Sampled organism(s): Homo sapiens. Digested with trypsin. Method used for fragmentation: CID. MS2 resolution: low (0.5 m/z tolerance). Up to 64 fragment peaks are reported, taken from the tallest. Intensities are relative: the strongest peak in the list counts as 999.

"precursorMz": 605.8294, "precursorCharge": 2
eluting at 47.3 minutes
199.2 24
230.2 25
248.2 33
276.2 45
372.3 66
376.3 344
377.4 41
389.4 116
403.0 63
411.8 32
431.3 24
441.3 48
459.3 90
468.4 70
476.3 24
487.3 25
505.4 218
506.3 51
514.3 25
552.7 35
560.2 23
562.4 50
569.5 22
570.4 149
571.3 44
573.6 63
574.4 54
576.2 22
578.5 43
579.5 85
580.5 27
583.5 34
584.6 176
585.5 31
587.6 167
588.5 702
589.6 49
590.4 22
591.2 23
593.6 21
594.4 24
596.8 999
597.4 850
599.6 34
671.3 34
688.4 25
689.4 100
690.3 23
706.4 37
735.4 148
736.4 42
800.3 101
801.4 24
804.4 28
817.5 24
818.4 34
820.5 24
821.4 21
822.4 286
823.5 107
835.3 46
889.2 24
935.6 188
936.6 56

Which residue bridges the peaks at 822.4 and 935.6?
The peaks are 113.2 apart, matching leucine or isoleucine (L/I) with residue mass 113.1.

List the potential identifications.
QFLSETEK[TMT6plex]
How sure: 95%

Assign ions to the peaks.
248.2 = a2, 276.2 = b2, 372.3 = b3-NH3, 376.3 = y1, 377.4 = y1+i, 389.4 = b3, 459.3 = b4-NH3 or y6-H2O^2, 476.3 = b4, 487.3 = y2-H2O, 505.4 = y2, 506.3 = y2+i, 596.8 = prec-H2O^2, 688.4 = b6-H2O, 689.4 = b6-NH3, 690.3 = b6-NH3+i, 706.4 = b6, 735.4 = y4, 736.4 = y4+i, 804.4 = y5-H2O, 817.5 = b7-H2O, 818.4 = b7-NH3, 822.4 = y5, 823.5 = y5+i, 835.3 = b7, 935.6 = y6, 936.6 = y6+i

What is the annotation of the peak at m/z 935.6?
m/z 935.6 = y6; the last 6 residues (LSETEK), charge 1+.

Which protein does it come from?
Ubiquitin carboxyl-terminal hydrolase isozyme L1 (UCHL1, P09936), residues 116 to 123.